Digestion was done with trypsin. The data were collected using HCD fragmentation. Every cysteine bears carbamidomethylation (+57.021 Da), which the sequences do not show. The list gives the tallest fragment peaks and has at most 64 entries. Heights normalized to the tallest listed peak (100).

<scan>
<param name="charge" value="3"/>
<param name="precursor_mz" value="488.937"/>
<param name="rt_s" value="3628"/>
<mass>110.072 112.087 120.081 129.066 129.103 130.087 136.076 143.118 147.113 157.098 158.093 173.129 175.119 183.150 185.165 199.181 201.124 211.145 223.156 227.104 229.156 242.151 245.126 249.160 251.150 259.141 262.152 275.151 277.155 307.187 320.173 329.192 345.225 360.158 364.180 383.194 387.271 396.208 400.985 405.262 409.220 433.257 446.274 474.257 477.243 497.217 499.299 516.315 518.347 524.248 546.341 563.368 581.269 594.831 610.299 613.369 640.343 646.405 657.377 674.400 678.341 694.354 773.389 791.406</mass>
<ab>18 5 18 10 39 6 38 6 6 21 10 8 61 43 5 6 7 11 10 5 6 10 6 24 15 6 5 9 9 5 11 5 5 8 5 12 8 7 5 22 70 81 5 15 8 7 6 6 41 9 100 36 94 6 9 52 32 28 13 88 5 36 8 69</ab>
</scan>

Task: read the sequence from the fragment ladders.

The uncharged mass of the precursor at m/z 488.937 (3+) is 1463.789 Da.

The y series is read from the C-terminus and starts from water plus a proton (19.018):
y1 175.119: +156.101 = R
y2 262.152: +87.033 = S
y3 409.220: +147.068 = F
y4 524.248: +115.028 = D
y5 581.269: +57.021 = G
y6 694.354: +113.085 = L/I
y7 791.406: +97.052 = P
From the end of the y ladder to the whole peptide (MH+): 673.39 = an unread stretch

The b ions, taken from the N-terminus, build up from a proton (1.007):
b2 320.173: +319.166 = perhaps R + Y (order unknown)
b3 433.257: +113.084 = L/I
b4 546.341: +113.084 = L/I
b5 674.400: +128.059 = Q

Combined: [gap 319.166]LLQPLGDFSR. These steps give only the mass of each gap. Any L could be I.

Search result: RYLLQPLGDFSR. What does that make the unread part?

319.166: RY, 319.164 by calculation
Its calculated mass is 1463.788 Da, and the precursor gives 1463.789.

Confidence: 0.99
Peak labels: immonium R-NH3 (112.09); immonium F (120.08); immonium Y (136.08); y1-NH3 (158.09); y1 (175.12); internal-PL-CO (183.15); internal-PL (211.15); internal-LQ (242.15); y2-NH3 (245.13); internal-YL-CO (249.16); y2 (262.15); internal-YL (277.16); b2 (320.17); b5-NH3 2+ (329.19); internal-PLGD (383.19); y7 2+ (396.21); a3 (405.26); y3 (409.22); b3 (433.26); a4 (518.35); y4 (524.25); b4 (546.34); y5 (581.27); a5 (646.41); b5-NH3 (657.38); b5 (674.40); y6 (694.35); y7-H2O (773.39); y7 (791.41)